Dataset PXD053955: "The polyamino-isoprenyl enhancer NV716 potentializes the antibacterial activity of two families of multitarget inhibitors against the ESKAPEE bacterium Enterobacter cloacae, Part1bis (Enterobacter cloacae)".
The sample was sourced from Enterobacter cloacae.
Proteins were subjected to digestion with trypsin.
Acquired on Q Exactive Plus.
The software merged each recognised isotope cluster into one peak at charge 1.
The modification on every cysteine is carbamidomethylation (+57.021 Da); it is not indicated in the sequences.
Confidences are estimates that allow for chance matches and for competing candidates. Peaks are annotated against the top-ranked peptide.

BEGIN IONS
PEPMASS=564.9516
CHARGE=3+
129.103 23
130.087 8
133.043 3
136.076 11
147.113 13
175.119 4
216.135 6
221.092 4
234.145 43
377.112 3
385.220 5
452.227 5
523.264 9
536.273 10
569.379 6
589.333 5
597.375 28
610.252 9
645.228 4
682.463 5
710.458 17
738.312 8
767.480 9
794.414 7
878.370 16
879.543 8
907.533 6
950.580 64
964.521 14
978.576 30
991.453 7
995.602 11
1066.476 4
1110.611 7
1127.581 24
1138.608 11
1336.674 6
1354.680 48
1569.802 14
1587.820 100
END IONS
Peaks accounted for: no assignments
Candidates, best first: not identified
Precursor neutral mass: 1691.833 Da